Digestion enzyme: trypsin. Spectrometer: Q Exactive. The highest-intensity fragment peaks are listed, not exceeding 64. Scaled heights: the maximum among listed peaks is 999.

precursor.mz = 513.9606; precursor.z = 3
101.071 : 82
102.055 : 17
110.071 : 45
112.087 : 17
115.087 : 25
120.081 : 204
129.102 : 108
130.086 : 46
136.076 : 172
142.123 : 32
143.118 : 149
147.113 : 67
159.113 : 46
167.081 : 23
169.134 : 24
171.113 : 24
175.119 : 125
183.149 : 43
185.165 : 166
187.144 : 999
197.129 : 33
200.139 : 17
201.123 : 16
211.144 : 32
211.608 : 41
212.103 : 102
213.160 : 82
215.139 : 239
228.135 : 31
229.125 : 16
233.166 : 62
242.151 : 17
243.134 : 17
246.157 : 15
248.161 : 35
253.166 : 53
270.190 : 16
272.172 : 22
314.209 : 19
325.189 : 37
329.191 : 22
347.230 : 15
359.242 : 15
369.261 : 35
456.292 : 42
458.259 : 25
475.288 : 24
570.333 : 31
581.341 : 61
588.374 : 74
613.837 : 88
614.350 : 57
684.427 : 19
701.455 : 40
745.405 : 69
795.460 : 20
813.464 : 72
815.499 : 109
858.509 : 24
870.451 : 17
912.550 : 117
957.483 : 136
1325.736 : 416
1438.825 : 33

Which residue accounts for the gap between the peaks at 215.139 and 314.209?
Gap 99.070: valine (V), residue mass 99.068.

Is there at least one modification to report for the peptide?
No, there is none to report.

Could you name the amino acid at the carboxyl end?
Arginine (R)

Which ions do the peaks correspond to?
175.119,y1
246.157,y2
359.242,y3
456.292,y4
745.405,y7
957.483,y9
613.837,y11++
1325.736,y12
1438.825,y13
215.139,b2
314.209,b3
197.129,b2-H2O
187.144,a2
183.149,PI-CO internal
185.165,LV-CO internal
211.144,PI internal
213.160,LV internal
270.190,LR internal
369.261,VLR internal
112.087,imm. R-NH3

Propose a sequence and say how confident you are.
TLVLRPDMTGPIAR
Assignment confidence: 99%

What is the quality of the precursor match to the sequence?
Theoretical m/z 513.9607; mass error -0.2 ppm.